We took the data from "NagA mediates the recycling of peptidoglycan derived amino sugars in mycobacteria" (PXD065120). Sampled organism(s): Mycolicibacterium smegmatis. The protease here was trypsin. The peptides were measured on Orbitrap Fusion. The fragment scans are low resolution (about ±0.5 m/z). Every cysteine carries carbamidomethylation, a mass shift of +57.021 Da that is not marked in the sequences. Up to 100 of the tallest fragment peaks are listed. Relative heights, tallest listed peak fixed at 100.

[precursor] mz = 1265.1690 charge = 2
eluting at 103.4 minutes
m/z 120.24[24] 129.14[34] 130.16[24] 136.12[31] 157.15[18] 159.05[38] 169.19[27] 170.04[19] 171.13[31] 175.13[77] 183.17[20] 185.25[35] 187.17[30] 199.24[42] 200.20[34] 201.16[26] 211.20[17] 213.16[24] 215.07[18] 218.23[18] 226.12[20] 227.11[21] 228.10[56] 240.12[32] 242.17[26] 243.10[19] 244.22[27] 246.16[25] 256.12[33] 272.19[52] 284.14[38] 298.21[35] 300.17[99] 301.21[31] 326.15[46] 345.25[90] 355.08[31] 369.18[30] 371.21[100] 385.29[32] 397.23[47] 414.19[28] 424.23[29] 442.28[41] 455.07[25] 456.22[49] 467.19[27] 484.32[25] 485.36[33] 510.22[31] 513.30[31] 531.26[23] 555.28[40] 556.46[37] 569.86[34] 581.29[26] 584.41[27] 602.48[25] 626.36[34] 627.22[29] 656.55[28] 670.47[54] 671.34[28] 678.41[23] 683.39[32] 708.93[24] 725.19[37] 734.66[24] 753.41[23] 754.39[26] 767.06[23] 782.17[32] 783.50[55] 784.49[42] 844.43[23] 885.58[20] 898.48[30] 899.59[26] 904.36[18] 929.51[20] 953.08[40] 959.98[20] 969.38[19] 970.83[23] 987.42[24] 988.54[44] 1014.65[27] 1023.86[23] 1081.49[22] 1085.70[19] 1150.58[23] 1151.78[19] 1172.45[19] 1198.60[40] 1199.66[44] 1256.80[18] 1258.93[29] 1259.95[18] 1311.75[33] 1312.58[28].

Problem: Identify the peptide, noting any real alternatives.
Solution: ADIALAAGADVLHLGQDDLPLDVAR
Confidence: 0.99

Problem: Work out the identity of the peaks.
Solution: 157.15 y1-H2O, 159.05 a2, 175.13 y1, 187.17 b2, 246.16 y2, 272.19 a3, 300.17 b3, 345.25 y3, 371.21 b4, 484.32 b5, 555.28 b6, 626.36 b7, 656.55 y12(2+), 670.47 y6, 671.34 y6 iso1, 683.39 b8, 725.19 y13(2+), 754.39 b9, 783.50 y7, 898.48 y8, 1081.49 b12, 1172.45 y23(2+), 1198.60 y11, 1311.75 y12, 1312.58 y12 iso1

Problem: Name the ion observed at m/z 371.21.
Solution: Assignment for m/z 371.21: b4, i.e. the first 4 residues (ADIA), charge 1+.

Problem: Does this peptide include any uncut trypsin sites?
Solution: Missed sites: 0.